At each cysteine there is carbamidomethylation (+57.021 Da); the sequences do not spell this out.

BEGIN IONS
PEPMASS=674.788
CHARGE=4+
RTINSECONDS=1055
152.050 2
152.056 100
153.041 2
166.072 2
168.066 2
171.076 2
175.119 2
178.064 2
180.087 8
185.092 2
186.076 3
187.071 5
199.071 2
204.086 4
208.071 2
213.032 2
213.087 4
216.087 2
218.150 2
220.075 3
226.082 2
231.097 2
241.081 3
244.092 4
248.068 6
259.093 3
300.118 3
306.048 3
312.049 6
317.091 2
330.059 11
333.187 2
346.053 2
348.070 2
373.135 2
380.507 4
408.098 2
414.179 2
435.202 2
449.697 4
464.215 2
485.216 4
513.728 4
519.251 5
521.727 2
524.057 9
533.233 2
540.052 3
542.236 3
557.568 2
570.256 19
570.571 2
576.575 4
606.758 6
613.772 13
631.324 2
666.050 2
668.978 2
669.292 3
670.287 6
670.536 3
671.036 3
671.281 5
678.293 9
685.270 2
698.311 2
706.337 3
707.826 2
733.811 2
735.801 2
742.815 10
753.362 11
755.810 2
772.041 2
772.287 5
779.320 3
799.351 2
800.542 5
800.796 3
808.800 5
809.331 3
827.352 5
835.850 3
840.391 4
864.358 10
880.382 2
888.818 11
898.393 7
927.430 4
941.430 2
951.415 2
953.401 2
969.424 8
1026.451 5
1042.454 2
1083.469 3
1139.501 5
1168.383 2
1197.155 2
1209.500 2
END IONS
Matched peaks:
175.119 → y1
333.187 → y3
519.251 → y5
753.362 → y7
840.391 → y8
927.430 → y9
464.215 → y9(2+)
1042.454 → y10
521.727 → y10(2+)
1139.501 → y11
570.256 → y11(2+)
380.507 → y11(3+)
613.772 → y12(2+)
678.293 → y13(2+)
742.815 → y14(2+)
835.850 → y16(2+)
557.568 → y16(3+)
864.358 → y17(2+)
576.575 → y17(3+)
187.071 → b2
698.311 → b6
827.352 → b7
414.179 → b7(2+)
898.393 → b8
449.697 → b8(2+)
969.424 → b9
485.216 → b9(2+)
1026.451 → b10
513.728 → b10(2+)
1083.469 → b11
542.236 → b11(2+)
606.758 → b12(2+)
671.281 → b13(2+)
735.801 → b14(2+)
779.320 → b15(2+)
1209.500 → y12-17
669.292 → y13-18(2+)
733.811 → y14-18(2+)
880.382 → b8-18
951.415 → b9-18
533.233 → b11-18(2+)
799.351 → a7
941.430 → a9
670.287 → p-18(4+)
670.536 → p-17(4+)
185.092 → int. SP
213.087 → int. PD
226.082 → int. GGE-18
231.097 → int. EE-28
241.081 → int. EE-18
244.092 → int. GGE
259.093 → int. EE
300.118 → int. SPD
373.135 → int. GGEE
Call: EGPREEEAAGGEEESPDSSPHGEASR
ID confidence: confident, 99%
Calculated monoisotopic mass: 2695.1230 Da | Observed mass: 2695.123 Da | Peptide ends: one end was not made by the enzyme | Order not fixed by the main ion series: E1-G2, P3-E6, P20-H21, G22-E23, A24-S25

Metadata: Digestion of the proteins employed trypsin. The technique used to fragment the peptides was HCD.